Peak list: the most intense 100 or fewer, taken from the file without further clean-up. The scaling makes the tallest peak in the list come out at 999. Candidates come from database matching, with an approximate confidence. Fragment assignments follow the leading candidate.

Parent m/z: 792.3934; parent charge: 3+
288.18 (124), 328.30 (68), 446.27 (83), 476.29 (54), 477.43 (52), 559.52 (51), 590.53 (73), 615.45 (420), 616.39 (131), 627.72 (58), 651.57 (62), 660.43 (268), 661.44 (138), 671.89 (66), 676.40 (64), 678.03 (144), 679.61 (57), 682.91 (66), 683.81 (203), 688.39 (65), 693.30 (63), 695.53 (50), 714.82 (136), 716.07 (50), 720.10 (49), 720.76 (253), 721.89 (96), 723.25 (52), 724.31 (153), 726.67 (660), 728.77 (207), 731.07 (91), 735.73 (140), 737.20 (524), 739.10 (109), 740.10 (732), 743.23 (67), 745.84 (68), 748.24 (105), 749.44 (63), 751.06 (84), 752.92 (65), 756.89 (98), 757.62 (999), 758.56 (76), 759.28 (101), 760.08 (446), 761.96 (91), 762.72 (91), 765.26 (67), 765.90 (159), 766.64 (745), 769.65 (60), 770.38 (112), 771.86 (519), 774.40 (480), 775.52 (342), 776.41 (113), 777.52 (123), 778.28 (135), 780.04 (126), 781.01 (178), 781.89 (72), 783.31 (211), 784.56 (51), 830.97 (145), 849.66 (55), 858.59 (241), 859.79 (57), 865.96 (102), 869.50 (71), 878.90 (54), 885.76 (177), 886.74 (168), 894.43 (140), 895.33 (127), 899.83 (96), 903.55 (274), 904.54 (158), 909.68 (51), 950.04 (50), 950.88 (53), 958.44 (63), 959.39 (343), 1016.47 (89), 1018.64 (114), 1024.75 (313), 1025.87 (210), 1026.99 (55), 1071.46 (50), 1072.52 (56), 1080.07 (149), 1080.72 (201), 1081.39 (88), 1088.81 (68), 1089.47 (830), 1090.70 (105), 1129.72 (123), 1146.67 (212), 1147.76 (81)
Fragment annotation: 288.18 [y2 +LR], 446.27 [y4 +TG], 559.52 [y5 +I], 660.43 [y6 +T], 903.55 [y8 +QD], 1018.64 [y9 +D], 1146.67 [y10 +Q], 766.64 [y13^2 +RND], 894.43 [y15^2 +QK], 959.39 [y16^2 +E], 1024.75 [y17^2 +M], 1089.47 [y18^2 +E], 726.67 [y18^3], 615.45 [b10^2], 737.20 [b12^2 +QD], 858.59 [b14^2 +QD], 661.44 [y6+i], 904.54 [y8+i], 1147.76 [y10+i]
Suggested sequence: VVEMEQKRNDQDQDTITGLR
Certainty: high
PTMs: none
Elemental formula: C96H163N31O37S
Error: +1.5 ppm
Share of listed intensity explained: 34%
Precursor neutral mass: 2374.158 Da
Order not fixed by the main ion series: Q6-K7, R8-D10, Q13-D14, T17-G18, L19-R20

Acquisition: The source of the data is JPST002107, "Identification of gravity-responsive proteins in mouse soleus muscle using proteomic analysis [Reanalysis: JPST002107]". The biological material was derived from Mus musculus. Conditions of this sample: strain: C57BL/6J; material: soleus muscle; treatment: hindlimb unloading. For digestion, trypsin was used. Analysis was carried out on LTQ Orbitrap Elite. Low-resolution MS/MS; allow 0.5 m/z on fragment masses.